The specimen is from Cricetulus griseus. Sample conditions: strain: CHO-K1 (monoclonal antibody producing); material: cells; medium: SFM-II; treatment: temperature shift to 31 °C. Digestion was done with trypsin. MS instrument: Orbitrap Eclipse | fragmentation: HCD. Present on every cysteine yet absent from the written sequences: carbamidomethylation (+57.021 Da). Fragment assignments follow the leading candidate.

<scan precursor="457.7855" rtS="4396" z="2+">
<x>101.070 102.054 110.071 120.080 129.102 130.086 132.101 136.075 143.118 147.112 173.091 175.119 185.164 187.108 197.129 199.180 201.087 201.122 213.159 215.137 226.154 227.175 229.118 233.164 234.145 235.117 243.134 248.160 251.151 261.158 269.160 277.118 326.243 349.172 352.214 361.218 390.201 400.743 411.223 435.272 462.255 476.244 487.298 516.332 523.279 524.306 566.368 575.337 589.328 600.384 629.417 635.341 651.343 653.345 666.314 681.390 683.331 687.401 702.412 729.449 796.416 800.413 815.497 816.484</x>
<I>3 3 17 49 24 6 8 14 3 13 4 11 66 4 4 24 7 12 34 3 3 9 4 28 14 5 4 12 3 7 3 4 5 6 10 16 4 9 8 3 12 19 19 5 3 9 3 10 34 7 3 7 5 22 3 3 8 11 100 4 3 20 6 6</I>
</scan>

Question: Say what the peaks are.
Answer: 702.412 y6, 185.164 a2, 589.328 y5, 213.159 b2, 476.244 y4, 361.218 y3, 175.119 y1, 815.497 y7, 326.243 b3

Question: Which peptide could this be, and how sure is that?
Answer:
1) VILLDVSR - confident

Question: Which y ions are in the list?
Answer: y1, y3, y4, y5, y6 and y7.

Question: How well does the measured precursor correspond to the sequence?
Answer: The m/z calculates to 457.7871, so the error is -3.5 ppm.